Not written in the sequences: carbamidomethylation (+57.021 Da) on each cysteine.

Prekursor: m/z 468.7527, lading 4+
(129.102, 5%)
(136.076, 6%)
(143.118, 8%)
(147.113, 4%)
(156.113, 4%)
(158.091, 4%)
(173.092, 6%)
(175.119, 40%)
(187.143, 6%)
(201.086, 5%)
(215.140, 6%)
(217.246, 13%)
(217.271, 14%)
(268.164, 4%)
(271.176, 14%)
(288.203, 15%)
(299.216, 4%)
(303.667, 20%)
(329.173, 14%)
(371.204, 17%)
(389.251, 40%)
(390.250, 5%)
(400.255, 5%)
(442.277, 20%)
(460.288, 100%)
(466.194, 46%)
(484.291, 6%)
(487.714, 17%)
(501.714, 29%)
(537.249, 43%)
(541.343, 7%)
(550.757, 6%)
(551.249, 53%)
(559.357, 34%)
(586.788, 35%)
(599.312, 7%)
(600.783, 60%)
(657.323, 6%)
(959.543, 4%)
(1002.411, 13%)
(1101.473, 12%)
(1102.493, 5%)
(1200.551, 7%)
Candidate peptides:
- APNLPTSPDAVVIVATIR with a calcium ion in place of two protons (+37.947 Da) (unlocalised) - 40%
Interpreted peaks:
- 158.091: y1-NH3
- 175.119: y1
- 271.176: y2-NH3
- 288.203: y2
- 389.251: y3
- 442.277: y4-H2O
- 460.288: y4
- 541.343: y5-H2O
- 559.357: y5
- 1002.411: b10
- 1200.551: b12

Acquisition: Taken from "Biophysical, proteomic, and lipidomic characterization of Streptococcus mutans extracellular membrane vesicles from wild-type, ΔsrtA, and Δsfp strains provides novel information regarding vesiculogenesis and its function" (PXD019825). Sample origin: Streptococcus mutans serotype C. Recorded for this sample: material: cytoplasmic membrane; medium: Terleckyj defined medium; genotype: wild type. The protein sample was treated with trypsin for digestion. What were the spectra measured on? Q Exactive HF.